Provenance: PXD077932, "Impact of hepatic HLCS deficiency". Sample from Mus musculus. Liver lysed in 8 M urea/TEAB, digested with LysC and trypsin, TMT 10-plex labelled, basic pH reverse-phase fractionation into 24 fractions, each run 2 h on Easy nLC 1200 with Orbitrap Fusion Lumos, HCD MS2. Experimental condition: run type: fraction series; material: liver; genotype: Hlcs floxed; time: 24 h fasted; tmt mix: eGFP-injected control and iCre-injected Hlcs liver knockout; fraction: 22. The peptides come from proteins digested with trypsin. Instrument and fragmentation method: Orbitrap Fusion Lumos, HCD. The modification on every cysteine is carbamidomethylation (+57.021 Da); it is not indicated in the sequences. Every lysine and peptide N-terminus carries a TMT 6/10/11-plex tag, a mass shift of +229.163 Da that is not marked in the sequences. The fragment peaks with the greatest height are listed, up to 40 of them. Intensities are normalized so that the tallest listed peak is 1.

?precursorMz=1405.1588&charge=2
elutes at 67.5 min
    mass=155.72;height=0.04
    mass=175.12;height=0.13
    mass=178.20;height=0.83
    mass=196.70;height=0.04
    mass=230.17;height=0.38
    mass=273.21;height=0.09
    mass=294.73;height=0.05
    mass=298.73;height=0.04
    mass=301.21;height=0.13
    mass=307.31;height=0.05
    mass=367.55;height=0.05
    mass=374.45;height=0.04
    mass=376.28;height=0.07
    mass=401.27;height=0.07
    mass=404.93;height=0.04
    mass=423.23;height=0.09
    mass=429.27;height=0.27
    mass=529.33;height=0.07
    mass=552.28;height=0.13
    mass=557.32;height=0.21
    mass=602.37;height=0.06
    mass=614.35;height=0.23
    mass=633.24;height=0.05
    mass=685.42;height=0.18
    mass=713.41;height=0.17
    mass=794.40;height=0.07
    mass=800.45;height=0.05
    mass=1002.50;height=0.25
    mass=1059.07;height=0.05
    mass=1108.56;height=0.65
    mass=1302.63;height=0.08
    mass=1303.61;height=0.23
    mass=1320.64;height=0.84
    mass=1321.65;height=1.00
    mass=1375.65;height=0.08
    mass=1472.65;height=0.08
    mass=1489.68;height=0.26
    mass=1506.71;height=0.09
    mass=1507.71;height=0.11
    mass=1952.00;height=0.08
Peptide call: AQQGVSSDWDADPDGGLSLEEFTR (0.99)
Molecular formula: C117[13C]4H182N31[15N]O45; Monoisotopic mass: 2808.3041 Da; Bond coverage: 14 of 23; Protein: Mitochondrial adenyl nucleotide antiporter SLC25A23 (Slc25a23, Q6GQS1); Location: 49-72; Organism: Mus musculus; Observed mass: 2808.303 Da; Order not fixed by the main ion series: S7-D8, W9-D10, A11-D12, P13-D14, G15-S18, L19-E20, F22-T23
Annotation:
mz,ion
175.12,y1
230.17,whole tag
273.21,a1
301.21,b1
401.27,a2
423.23,y3
429.27,b2
529.33,a3
552.28,y4
557.32,b3
614.35,b4
685.42,a5
713.41,b5
794.40,y6
800.45,b6
1002.50,b8
1108.56,y10
1302.63,y12-H2O
1303.61,b10
1320.64,y12
1321.65,y12 isotope
1472.65,b12-NH3
1489.68,b12
1506.71,y14
1507.71,y14 isotope